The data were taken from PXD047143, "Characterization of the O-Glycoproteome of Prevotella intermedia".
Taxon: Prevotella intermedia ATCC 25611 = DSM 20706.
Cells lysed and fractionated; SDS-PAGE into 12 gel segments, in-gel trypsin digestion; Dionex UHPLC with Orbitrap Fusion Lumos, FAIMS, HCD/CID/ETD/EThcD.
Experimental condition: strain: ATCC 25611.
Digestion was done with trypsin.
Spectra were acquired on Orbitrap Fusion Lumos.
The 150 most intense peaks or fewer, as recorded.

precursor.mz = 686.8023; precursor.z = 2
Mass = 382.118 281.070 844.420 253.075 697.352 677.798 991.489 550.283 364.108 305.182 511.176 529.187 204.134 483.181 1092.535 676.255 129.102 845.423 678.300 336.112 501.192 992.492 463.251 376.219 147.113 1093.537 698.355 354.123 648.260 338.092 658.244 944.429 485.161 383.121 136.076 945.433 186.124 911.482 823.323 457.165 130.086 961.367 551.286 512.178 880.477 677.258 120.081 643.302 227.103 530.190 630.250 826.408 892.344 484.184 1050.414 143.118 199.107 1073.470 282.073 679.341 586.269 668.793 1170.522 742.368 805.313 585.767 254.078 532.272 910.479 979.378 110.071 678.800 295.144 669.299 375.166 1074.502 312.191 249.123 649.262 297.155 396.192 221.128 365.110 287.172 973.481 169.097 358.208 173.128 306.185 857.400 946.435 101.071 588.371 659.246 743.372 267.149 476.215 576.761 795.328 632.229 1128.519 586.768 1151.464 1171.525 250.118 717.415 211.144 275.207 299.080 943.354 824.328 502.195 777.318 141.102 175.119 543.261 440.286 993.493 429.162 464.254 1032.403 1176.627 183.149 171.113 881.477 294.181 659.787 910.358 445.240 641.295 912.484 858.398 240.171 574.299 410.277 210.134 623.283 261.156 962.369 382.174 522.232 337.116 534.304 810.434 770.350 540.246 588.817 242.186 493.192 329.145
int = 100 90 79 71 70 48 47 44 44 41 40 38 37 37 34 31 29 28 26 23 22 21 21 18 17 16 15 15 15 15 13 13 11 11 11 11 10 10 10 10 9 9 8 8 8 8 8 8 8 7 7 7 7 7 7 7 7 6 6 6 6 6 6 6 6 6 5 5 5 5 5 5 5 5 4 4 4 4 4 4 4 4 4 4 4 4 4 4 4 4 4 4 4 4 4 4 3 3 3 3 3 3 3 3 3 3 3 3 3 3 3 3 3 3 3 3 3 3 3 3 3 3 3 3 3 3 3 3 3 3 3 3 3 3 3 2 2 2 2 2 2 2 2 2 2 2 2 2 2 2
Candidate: C[+39.9949]HTFFFSSATGK
Conf.: moderate
Next best: n/a
Observed mass: 1371.590 Da
Matched peaks: imm(H) 110.071 | imm(F) 120.081 | y1-H2O 129.102 | y1-NH3 130.086 | y1 147.113 | y2-H2O 186.124 | y2 204.134 | internal TF-CO 221.128 | internal TF 249.123 | a2 253.075 | a2 isotope 254.078 | internal FF-CO 267.149 | b2 281.070 | b2 isotope 282.073 | y3-H2O 287.172 | internal FF 295.144 | y3 305.182 | y3 isotope 306.185 | a3 354.123 | y4-H2O 358.208 | b3-H2O 364.108 | b3-H2O isotope 365.110 | y4 376.219 | b3 382.118 | internal FFS 382.174 | b3 isotope 383.121 | internal TFF 396.192 | y5-H2O 445.240 | y5 463.251 | y5 isotope 464.254 | a4 501.192 | a4 isotope 502.195 | b4-H2O 511.176 | b4-H2O isotope 512.178 | b4 529.187 | b4 isotope 530.190 | y6-H2O 532.272 | internal TFFF 543.261 | y6 550.283 | y6 isotope 551.286 | a5 648.260 | a5 isotope 649.262 | b5-H2O 658.244 | b5-H2O isotope 659.246 | b5 676.255 | b5 isotope 677.258 | parent-H2O++ 677.798 | parent-H2O++ isotope 678.300 | parent-H2O++ 2nd isotope 678.800 | y7-H2O 679.341 | y7 697.352 | y7 isotope 698.355 | a6 795.328 | b6-H2O 805.313 | b6 823.323 | b6 isotope 824.328 | y8-H2O 826.408 | y8 844.420 | y8 isotope 845.423 | b7-H2O 892.344 | b7 910.358 | y9-H2O 973.481 | b8-H2O 979.378 | y9 991.489 | y9 isotope 992.492 | y9 2nd isotope 993.493 | b9-H2O 1050.414 | y10 1092.535 | y10 isotope 1093.537 | b10-H2O 1151.464